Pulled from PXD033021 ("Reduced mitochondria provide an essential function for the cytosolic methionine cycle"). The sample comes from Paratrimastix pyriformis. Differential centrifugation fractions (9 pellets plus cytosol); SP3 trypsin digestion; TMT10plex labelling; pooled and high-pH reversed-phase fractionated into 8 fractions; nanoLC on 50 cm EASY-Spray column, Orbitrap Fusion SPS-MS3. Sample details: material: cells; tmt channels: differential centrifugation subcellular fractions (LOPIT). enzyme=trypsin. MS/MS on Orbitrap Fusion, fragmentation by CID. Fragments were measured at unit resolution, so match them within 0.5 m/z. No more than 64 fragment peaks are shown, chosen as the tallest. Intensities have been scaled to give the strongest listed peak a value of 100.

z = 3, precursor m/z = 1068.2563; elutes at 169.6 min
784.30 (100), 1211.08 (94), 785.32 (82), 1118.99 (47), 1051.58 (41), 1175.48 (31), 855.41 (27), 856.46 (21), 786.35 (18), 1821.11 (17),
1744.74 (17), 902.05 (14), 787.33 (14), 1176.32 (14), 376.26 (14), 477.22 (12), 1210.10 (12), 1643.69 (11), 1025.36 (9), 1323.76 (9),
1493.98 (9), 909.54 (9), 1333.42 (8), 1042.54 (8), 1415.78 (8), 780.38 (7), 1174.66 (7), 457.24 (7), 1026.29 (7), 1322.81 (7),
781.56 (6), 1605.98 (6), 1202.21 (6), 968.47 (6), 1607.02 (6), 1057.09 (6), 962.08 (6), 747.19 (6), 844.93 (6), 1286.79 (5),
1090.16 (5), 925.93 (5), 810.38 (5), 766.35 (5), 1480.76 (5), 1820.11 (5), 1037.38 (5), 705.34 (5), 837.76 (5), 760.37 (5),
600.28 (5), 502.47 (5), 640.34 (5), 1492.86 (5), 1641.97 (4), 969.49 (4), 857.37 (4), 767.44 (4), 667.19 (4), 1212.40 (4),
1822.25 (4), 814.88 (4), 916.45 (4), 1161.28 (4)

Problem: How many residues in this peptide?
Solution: Its length is 28 residues.

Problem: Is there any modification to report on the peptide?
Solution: Affirmative: a TMT 6/10/11-plex tag on the N-terminus.

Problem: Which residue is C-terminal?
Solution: Arginine, written R.

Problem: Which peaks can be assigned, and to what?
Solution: {"y7": 784.30, "y8 +A": 855.41, "y9 +L": 968.47, "y23++": 1212.40, "b2 +[+229.1629]-LN": 457.24, "b5 +PLL": 780.38, "b6 +E": 909.54, "b10": 1322.81, "b12 +GI": 1492.86, "b13 +L": 1605.98, "b15 +TL": 1820.11, "b20++": 1174.66, "b21++ +A": 1210.10, "y7-H2O": 766.35, "b14-H2O++": 844.93, "y10 or b17++": 1025.36, "y9 iso1": 969.49, "b13 iso1": 1607.02}

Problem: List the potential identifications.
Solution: [+229.1629]-LNPLLEQDGLGILTLTEQGLAPGQTEPR
How sure: secure, 99%
Alternatives: -